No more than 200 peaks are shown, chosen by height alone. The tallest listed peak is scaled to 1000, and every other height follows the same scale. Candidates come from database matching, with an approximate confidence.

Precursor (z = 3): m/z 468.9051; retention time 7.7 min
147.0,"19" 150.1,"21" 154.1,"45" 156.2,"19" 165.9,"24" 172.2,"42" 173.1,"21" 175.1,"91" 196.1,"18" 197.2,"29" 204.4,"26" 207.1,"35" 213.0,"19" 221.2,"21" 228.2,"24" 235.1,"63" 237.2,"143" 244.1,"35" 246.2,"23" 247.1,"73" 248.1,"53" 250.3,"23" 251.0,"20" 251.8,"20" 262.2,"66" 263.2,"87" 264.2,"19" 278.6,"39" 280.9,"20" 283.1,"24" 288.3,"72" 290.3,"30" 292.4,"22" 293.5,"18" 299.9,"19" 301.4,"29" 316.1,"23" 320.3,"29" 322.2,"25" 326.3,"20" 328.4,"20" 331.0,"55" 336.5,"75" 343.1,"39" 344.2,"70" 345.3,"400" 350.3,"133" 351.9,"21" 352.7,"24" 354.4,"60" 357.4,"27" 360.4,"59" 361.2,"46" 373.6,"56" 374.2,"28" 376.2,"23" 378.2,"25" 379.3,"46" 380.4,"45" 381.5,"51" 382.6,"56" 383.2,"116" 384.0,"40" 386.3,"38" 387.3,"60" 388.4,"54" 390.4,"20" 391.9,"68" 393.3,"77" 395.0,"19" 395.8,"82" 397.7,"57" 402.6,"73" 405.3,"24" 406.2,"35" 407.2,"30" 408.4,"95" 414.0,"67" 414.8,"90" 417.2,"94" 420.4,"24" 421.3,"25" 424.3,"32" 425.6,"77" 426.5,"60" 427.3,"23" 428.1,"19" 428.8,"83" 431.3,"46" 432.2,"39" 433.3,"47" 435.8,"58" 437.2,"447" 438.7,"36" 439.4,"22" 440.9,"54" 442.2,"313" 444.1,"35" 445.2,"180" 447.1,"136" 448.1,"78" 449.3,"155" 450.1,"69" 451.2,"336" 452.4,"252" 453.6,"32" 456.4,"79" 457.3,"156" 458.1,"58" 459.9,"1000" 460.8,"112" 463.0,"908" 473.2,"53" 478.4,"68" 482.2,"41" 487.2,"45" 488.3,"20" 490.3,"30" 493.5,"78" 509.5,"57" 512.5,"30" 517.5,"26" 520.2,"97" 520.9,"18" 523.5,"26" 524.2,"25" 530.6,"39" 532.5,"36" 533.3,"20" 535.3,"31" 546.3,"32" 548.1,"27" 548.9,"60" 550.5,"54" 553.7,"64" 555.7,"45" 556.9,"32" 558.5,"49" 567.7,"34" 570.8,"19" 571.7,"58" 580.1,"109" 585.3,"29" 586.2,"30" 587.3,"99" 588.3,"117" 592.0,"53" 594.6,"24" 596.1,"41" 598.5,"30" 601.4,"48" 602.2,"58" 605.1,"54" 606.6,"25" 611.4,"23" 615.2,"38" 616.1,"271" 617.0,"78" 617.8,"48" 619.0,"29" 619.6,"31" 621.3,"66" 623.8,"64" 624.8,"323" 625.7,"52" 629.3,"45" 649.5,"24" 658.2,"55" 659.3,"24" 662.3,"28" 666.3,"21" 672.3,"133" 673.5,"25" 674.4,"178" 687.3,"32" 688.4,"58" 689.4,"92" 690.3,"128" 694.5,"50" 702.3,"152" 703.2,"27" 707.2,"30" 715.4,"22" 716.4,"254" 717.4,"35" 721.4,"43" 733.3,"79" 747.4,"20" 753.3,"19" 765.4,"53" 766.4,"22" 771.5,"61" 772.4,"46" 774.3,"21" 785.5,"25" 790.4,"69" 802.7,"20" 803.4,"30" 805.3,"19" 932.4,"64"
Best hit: (+229.16)-NENESEAARR
Confidence in the match: almost certain, 99%
Monoisotopic mass: 1403.6956 Da; Error: -1.5 ppm; Bond coverage: 5 of 9; From protein: Vacuolar protein sorting-associated protein 4A (VPS4A, Q9UN37); Residues: 237-246; Observed mass: 1403.693 Da; Order not fixed by the main ion series: E2-N3, E6-R9
Labelled peaks:
- 175.1: y1
- 689.4: y6
- 345.3: y6²⁺
- 344.2: b1
- 587.3: b3
- 716.4: b4
- 803.4: b5
- 616.1: b9²⁺
- 672.3: y6-NH3
- 445.2: a2
- 237.2: y4²⁺ or b2²⁺
- 463.0: precursor-H2O³⁺
- 673.5: y6-NH3 M+1
- 717.4: b4 M+1

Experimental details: organism=Homo sapiens. The sample: fraction: 2. Digest: trypsin. The instrument in this experiment was Orbitrap Fusion Lumos; ions were fragmented by CID. MS2 resolution: low (0.5 m/z tolerance).